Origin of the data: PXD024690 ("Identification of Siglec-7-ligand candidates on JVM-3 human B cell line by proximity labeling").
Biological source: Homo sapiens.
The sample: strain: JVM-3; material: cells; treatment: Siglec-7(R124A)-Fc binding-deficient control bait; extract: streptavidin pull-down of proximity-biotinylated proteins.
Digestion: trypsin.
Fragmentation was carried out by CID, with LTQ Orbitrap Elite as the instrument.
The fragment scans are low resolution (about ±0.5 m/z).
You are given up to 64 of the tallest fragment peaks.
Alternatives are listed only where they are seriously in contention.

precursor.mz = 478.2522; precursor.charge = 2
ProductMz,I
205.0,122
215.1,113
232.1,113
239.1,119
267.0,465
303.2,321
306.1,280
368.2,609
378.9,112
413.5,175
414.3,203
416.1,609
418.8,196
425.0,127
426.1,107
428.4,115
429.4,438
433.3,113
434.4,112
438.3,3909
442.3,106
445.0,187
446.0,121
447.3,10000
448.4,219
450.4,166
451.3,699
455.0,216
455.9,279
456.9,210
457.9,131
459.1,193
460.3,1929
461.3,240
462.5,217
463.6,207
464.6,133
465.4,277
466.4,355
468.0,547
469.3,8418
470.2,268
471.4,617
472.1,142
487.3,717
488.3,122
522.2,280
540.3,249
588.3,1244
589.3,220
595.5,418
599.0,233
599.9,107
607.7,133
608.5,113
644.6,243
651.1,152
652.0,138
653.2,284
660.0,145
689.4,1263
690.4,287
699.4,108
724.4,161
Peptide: [Formyl]-THTTALAGR, 0.80 / T[Formyl]HTTALAGR, 0.05
Measured neutral mass: 954.490 Da
Peak assignments, assuming the first: 303.2: y(3), 487.3: y(5), 588.3: y(6), 689.4: y(7), 267.0: b(2), 368.2: b(3), 540.3: b(5), 451.3: b(4)-H2O, 522.2: b(5)-H2O, 469.3: precursor-H2O^2, 488.3: y(5) M+1, 589.3: y(6) M+1, 690.4: y(7) M+1